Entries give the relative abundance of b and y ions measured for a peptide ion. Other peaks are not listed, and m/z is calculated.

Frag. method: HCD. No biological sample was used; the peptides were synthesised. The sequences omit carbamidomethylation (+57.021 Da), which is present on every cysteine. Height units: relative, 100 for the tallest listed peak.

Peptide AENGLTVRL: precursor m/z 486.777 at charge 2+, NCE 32
132.102;3 (y1),
201.087;38 (b2),
244.663;1 (y4++),
288.203;11 (y2),
315.130;3 (b3),
372.151;5 (b4),
387.271;15 (y3),
488.319;74 (y4),
601.403;20 (y5),
658.425;49 (y6),
772.468;100 (y7),
901.510;3 (y8)

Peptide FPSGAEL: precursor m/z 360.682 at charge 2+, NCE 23
132.102;100 (y1),
245.128;15 (b2),
389.182;15 (b4),
460.219;36 (b5),
589.262;75 (b6)

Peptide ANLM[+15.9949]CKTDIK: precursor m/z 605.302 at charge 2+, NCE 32
147.113;48 (y1),
186.087;49 (b2),
260.197;100 (y2),
299.171;18 (b3),
375.224;6 (y3),
382.702;1 (y6++),
446.207;6 (b4),
456.220;8 (y7++),
475.707;3 (b8++),
476.271;12 (y4),
512.762;21 (y8++),
532.249;1 (b9++),
569.783;11 (y9++),
604.366;7 (y5),
606.237;3 (b5),
734.332;2 (b6),
764.397;24 (y6),
835.380;2 (b7),
911.432;18 (y7),
950.407;39 (b8),
1024.517;10 (y8),
1063.491;5 (b9),
1138.559;1 (y9)

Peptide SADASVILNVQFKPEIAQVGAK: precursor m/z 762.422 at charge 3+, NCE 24
147.113;1 (y1),
159.076;21 (b2),
218.150;1 (y2),
274.103;27 (b3),
275.171;3 (y3),
345.140;14 (b4),
374.240;2 (y4),
432.173;9 (b5),
456.761;6 (y9++),
502.298;2 (y5),
520.809;7 (y10++),
531.241;9 (b6),
573.336;2 (y6),
594.343;4 (y11++),
644.325;5 (b7),
658.372;5 (y12++),
686.420;1 (y7),
707.906;8 (y13++),
757.409;4 (b8),
764.928;29 (y14++),
815.462;1 (y8),
821.470;51 (y15++),
871.452;1 (b9),
878.012;100 (y16++),
912.515;23 (y9),
927.546;45 (y17++),
970.520;1 (b10),
971.062;60 (y18++),
1006.581;18 (y19++),
1040.610;3 (y10),
1064.094;40 (y20++),
1070.076;1 (b21++),
1098.579;1 (b11),
1099.613;1 (y21++),
1187.678;3 (y11),
1245.647;2 (b12),
1315.737;1 (y12)